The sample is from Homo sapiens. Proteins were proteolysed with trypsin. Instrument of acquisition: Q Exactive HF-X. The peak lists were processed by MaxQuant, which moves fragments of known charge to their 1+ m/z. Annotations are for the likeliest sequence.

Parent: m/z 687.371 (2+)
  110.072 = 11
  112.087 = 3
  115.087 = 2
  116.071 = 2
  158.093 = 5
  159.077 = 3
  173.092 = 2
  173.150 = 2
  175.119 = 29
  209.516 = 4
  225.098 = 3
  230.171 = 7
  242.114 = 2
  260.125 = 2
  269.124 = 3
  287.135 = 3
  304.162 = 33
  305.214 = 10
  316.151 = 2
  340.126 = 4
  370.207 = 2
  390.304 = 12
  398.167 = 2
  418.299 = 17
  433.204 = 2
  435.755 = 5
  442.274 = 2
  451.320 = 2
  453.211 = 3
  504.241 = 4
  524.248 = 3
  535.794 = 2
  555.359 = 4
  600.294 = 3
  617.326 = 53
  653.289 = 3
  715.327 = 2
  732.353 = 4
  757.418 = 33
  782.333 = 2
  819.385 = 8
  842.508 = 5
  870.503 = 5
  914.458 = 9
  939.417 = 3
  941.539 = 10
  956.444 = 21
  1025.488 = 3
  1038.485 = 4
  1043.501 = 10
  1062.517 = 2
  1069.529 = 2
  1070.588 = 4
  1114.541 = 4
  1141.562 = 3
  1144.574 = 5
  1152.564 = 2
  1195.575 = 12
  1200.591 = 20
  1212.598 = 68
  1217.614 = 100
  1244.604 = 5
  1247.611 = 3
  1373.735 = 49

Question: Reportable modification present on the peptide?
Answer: Yes, the peptide carries a TMTpro tag on the N-terminus.

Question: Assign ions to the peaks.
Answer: y1 (175.119), y2 (304.162), y3 (433.204), y4 (504.241), y5 (617.326), y6 (732.353), y7 (819.385), y8 (956.444), b1 (418.299), b2 (555.359), b4 (757.418), b5 (870.503), b5(2+) (435.755), b6 (941.539), b7 (1070.588), b7(2+) (535.794), y1-17 (158.093), y2-17 (287.135), y5-17 (600.294), y6-17 (715.327), y8-17 (939.417), b4-18(2+) (370.207), a1 (390.304), a5 (842.508), precursor (1373.735), int. HS (225.098), int. SDL (316.151), int. HSD (340.126), int. HSDL (453.211), immonium H (110.072), immonium R-17 (112.087), whole tag (305.214)

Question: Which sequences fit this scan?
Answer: (+304.21)-IHSDLAEER, probability 99%

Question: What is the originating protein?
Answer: Desmoglein-2 (DSG2, Q14126), residues 73 to 81.

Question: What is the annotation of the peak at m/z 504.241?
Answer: The ion y4 accounts for m/z 504.241: the last 4 residues (AEER), charge 1+.